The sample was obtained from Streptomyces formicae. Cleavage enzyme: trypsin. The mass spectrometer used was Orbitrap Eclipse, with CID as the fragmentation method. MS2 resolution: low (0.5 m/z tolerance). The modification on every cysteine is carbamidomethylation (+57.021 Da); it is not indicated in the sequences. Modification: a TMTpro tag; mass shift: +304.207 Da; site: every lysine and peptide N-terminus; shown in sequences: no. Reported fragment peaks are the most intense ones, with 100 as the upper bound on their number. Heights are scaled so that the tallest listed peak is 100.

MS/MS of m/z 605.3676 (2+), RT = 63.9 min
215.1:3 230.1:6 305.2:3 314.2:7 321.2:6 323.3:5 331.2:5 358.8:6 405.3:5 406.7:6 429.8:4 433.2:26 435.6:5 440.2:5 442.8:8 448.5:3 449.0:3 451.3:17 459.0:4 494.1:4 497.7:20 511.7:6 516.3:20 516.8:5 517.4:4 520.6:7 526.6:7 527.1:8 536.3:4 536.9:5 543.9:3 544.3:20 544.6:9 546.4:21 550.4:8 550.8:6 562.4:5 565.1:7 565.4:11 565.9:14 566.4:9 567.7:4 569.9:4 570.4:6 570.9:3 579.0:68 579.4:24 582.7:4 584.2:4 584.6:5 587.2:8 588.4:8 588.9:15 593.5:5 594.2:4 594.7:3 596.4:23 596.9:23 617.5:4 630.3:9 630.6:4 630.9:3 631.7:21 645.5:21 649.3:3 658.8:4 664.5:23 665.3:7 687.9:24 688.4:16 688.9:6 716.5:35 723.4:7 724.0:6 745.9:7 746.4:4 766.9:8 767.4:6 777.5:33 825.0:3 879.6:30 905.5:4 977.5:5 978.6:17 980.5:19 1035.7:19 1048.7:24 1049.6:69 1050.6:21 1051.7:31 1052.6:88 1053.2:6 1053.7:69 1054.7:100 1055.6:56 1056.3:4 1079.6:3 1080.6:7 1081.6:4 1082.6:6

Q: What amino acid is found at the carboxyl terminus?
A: Residue: arginine (R).

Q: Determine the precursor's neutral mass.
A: Neutral mass: 1208.721 Da; formula: (m/z − 1.00728) × 2.

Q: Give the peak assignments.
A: 716.5 [b4], 777.5 [y7], 879.6 [b5], 433.2 [b1], 596.4 [p-H2O 2+], 664.5 [y6], 546.4 [b2], 645.5 [b3], 1035.7 [b7], 978.6 [b6], 565.4 [y5], 665.3 [y6 isotope], 314.2 [y3-NH3], 405.3 [a1], 331.2 [y3], 617.5 [a3], 215.1 [y2-NH3]

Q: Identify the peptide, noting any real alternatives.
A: QLVAYVGR
ID confidence: 99%

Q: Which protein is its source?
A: Aminopeptidase N (KY5_2765, A0A291Q8I6), residues 401 to 408.

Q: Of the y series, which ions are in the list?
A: y3, y5, y6 and y7.